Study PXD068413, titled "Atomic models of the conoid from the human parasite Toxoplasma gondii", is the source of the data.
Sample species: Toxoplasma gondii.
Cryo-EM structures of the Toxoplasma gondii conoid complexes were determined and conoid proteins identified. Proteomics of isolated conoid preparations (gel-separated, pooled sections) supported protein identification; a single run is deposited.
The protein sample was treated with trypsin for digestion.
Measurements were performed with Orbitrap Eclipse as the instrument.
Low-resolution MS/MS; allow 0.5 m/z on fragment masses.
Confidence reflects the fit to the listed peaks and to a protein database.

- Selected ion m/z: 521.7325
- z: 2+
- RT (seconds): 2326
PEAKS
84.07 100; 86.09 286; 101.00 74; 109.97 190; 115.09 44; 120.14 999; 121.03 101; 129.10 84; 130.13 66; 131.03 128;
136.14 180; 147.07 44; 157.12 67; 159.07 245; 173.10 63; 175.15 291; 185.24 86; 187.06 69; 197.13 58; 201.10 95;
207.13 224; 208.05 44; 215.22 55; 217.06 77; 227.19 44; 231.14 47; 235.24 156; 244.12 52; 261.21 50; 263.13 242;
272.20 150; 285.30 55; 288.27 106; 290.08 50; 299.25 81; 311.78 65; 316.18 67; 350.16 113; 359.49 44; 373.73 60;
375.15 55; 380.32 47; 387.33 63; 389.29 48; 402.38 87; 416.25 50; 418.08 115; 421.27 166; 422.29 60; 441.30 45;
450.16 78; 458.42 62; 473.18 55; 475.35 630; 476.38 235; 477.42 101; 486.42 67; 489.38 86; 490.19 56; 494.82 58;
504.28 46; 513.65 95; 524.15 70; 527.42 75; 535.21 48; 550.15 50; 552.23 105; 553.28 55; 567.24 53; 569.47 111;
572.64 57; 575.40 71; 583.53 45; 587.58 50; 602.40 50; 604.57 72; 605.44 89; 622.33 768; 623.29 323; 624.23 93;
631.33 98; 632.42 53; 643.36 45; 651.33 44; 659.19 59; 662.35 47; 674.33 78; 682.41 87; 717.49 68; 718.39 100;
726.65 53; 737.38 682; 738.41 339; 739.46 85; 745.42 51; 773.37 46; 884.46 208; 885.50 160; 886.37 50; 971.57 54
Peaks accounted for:
120.14 → imm. F
622.33 → y6
737.38 → y7
475.35 → y5
738.41 → y7+i
623.29 → y6+i
175.15 → y1
159.07 → b2
476.38 → y5+i
884.46 → y8
421.27 → b4
272.20 → y2-H2O
131.03 → a2
288.27 → b3-H2O
682.41 → b7
157.12 → y1-H2O
422.29 → b4+i
Potential peptides:
1) ASFDFGGADR: 99%
Modified residues: none
Molecular formula: C45H63N13O16
Calculated mass: 1041.4516 Da
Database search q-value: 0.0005
Protein: Uncharacterized protein (TGME49_257300, S8GBP5)
Location: 716-725
Organism: Toxoplasma gondii
Observed mass: 1041.450 Da